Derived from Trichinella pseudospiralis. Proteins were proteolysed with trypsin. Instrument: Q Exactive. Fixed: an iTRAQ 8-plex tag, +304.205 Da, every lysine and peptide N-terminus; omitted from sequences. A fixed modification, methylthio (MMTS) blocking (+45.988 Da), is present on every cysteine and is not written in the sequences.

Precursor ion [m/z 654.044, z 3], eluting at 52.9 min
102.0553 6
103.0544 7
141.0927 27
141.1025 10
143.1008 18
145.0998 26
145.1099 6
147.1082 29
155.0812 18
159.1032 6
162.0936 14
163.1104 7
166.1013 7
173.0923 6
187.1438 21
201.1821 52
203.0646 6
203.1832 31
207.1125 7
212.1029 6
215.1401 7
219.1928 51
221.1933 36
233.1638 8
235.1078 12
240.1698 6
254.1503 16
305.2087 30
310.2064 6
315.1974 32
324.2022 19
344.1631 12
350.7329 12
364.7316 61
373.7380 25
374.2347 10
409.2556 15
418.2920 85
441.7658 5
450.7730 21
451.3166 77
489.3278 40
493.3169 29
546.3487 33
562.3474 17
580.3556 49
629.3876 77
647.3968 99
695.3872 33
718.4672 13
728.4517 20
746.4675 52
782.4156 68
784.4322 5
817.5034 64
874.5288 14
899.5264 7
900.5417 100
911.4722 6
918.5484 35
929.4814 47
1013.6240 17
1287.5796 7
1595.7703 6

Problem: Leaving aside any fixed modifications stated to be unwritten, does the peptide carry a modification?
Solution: Modifications to report: none.

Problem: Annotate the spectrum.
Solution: 451.3166 [y1+], 580.3556 [y2+], 695.3872 [y3+], 782.4156 [y4+], 929.4814 [y5+], 418.2920 [b1+], 489.3278 [b2+], 546.3487 [b3+], 647.3968 [b4+], 746.4675 [b5+], 817.5034 [b6+], 918.5484 [b7+], 562.3474 [y2-H2O+], 911.4722 [y5-H2O+], 629.3876 [b4-H2O+], 728.4517 [b5-H2O+], 900.5417 [b7-H2O+], 1013.6240 [b8-H2O+], 718.4672 [a5+], 155.0812 [internal AT-H2O], 173.0923 [internal AT], 203.0646 [internal SD], 207.1125 [internal FS-CO], 235.1078 [internal FS], 102.0553 [immonium E], 305.2087 [whole tag]

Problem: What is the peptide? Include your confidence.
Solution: IAGTVATLFSDEK
Estimated confidence: 0.99